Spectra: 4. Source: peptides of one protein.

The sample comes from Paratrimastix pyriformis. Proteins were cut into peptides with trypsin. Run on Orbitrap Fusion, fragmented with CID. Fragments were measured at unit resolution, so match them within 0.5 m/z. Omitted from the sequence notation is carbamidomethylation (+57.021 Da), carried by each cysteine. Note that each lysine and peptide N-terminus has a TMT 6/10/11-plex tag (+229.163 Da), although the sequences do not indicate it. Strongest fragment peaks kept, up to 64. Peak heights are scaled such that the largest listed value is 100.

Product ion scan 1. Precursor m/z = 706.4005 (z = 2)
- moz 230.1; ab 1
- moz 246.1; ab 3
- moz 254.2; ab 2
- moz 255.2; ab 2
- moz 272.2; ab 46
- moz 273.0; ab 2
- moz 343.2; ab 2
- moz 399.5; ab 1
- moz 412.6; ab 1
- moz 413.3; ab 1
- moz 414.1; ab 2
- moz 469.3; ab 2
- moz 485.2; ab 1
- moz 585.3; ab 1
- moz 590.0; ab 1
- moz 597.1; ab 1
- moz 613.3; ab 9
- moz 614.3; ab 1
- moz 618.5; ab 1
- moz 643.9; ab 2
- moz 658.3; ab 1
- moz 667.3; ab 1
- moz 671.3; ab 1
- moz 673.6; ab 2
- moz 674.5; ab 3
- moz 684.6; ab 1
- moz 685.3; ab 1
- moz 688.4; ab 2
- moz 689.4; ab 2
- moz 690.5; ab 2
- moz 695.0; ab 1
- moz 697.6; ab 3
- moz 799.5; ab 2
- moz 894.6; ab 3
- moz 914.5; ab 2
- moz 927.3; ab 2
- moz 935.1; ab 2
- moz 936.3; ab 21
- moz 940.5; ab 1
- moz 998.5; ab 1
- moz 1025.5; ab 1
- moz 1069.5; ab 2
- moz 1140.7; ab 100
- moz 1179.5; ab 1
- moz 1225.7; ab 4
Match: LAAQPALMDPR (confidence 0.99)
Peak identities:
254.2 y2-18
272.2 y2
414.1 b2
613.3 b4
697.6 parent-18^2+
799.5 y7
894.6 b7
1140.7 b9

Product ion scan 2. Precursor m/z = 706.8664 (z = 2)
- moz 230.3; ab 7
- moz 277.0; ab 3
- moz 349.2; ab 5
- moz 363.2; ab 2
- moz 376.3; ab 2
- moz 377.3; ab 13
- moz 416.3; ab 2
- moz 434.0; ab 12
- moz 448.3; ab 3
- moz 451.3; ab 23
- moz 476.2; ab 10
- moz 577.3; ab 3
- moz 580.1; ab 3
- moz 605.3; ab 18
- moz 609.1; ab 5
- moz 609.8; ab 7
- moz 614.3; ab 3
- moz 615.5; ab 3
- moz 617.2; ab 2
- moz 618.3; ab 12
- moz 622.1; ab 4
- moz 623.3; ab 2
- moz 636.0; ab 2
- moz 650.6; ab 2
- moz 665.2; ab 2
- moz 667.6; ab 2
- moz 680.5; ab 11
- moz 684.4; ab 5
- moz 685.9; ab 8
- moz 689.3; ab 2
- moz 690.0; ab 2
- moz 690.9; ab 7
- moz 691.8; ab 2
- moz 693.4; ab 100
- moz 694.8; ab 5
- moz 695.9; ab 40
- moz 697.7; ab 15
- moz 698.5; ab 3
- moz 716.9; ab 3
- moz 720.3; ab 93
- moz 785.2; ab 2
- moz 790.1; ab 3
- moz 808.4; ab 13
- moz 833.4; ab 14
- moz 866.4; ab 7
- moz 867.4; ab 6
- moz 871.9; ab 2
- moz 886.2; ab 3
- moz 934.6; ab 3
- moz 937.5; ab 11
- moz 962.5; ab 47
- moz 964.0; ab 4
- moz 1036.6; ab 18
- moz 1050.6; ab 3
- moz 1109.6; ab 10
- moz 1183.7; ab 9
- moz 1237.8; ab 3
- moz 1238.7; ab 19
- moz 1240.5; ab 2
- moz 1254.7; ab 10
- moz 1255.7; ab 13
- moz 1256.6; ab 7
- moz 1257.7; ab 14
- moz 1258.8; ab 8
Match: FVEDLEFER (confidence 0.99)
Peak identities:
349.2 a1
377.3 b1
448.3 a2
451.3 y3
476.2 b2
580.1 y4
605.3 b3
693.4 y5
697.7 parent-18^2+
720.3 b4
808.4 y6
833.4 b5
934.6 a6
937.5 y7
962.5 b6
1036.6 y8
1109.6 b7
1238.7 b8

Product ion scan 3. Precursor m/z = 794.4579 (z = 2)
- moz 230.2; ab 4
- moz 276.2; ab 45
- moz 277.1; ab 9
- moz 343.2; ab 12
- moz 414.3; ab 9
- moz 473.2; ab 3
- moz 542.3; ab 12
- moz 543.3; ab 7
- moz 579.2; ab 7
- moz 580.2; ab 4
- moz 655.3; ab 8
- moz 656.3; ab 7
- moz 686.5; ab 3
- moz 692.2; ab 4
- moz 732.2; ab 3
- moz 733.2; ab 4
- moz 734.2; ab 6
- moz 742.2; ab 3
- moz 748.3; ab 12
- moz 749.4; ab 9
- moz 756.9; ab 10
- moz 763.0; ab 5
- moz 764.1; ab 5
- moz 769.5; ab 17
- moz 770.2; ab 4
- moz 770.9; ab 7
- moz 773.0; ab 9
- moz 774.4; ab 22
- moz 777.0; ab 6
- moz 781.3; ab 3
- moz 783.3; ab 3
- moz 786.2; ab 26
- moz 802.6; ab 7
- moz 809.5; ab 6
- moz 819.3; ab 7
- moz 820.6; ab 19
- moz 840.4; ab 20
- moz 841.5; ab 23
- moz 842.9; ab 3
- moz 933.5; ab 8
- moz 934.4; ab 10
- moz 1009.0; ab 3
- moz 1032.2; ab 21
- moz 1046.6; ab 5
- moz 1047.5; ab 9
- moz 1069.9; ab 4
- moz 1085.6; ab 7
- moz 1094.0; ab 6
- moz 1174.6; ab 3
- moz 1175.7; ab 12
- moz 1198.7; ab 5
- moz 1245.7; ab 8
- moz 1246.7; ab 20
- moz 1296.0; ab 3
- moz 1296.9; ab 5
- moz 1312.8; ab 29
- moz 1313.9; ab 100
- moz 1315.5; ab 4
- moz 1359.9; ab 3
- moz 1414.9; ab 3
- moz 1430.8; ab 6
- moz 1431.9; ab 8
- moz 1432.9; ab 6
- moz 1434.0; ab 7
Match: LAQLNAPFLDTR (confidence 0.99)
Peak identities:
276.2 y2
343.2 b1
414.3 b2
542.3 b3
655.3 b4
748.3 y6
769.5 b5
819.3 y7
840.4 b6
933.5 y8
1046.6 y9
1174.6 y10
1245.7 y11
1312.8 b10

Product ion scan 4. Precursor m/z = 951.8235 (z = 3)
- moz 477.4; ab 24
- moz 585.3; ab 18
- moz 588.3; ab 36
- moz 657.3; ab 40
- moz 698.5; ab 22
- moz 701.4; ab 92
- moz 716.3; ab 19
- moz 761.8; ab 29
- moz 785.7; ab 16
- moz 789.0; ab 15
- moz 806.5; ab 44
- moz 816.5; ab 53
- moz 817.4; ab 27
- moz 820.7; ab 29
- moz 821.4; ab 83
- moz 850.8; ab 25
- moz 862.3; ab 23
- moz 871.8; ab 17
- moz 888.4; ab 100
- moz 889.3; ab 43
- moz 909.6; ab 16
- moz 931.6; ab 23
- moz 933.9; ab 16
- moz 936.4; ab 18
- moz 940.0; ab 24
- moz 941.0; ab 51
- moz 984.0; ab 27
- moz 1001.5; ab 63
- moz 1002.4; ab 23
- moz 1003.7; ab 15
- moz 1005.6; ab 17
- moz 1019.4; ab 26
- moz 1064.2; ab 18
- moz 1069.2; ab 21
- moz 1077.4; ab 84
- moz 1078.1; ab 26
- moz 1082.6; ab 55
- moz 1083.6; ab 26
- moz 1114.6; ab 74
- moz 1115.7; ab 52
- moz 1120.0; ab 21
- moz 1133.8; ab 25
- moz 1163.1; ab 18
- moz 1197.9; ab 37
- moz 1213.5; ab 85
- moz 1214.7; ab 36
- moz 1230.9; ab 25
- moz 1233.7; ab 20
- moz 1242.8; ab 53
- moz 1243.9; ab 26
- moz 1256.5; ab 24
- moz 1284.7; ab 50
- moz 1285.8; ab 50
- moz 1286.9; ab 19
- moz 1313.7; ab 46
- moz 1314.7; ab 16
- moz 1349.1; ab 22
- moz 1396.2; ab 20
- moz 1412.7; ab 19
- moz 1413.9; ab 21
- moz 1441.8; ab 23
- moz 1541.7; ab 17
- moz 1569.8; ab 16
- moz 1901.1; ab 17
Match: LNQMGDLLQAQQAMEHDLGAALTR (confidence 0.99)
Peak identities:
477.4 y9^2+
585.3 b3
588.3 y6
701.4 y7
716.3 b4
785.7 b12^2+
806.5 y15^2+
816.5 y8
817.4 y8 isotope
821.4 b13^2+
888.4 b6
889.3 b6 isotope
936.4 y9-17
984.0 y18^2+
1001.5 b7
1002.4 b7 isotope
1019.4 b16^2+
1077.4 b17^2+
1082.6 y10
1083.6 y10 isotope
1114.6 b8
1115.7 b8 isotope
1133.8 b18^2+
1197.9 b20^2+
1213.5 y11
1214.7 y11 isotope
1242.8 b9
1243.9 b9 isotope
1256.5 y23^2+
1284.7 y12
1285.8 y12 isotope
1313.7 b10
1314.7 b10 isotope
1412.7 y13
1441.8 b11
1569.8 b12
1901.1 b15

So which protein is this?
Cilia- and flagella-associated protein 44 (PAPYR_294, A0ABQ8UVC0).